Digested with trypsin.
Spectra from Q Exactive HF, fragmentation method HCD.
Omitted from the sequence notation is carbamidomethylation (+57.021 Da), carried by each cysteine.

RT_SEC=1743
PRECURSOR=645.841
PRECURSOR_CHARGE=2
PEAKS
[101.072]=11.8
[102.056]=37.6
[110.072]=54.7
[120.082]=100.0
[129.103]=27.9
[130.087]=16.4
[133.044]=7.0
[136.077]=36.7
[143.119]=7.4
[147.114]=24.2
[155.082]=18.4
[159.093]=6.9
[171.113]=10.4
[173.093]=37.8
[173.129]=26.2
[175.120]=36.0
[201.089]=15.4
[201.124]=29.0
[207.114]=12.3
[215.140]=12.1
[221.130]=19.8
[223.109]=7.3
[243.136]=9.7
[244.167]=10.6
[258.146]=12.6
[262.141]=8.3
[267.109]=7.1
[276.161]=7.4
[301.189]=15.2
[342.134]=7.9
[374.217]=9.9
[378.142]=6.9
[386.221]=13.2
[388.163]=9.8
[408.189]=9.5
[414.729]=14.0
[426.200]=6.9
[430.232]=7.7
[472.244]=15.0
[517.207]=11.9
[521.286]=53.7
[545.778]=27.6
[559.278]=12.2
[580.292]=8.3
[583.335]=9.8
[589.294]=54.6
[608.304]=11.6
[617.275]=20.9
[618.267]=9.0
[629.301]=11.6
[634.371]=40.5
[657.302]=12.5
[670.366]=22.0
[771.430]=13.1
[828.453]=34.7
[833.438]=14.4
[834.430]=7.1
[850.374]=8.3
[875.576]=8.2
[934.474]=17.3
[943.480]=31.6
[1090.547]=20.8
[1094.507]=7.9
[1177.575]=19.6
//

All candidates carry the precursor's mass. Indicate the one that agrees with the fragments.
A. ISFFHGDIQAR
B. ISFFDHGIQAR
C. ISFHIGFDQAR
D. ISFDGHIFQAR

Option D: ISFDGHIFQAR.

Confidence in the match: 99%
Marked peaks: 101.072 immonium Q, 110.072 immonium H, 120.082 immonium F, 173.129 a2, 175.120 y1, 201.124 b2, 374.217 y3, 386.221 y6(2+), 414.729 y7(2+), 472.244 y8(2+), 521.286 y4, 545.778 y9(2+), 580.292 y10-18(2+), 589.294 y10(2+), 634.371 y5, 657.302 b6, 771.430 y6, 828.453 y7, 943.480 y8, 1090.547 y9, 1177.575 y10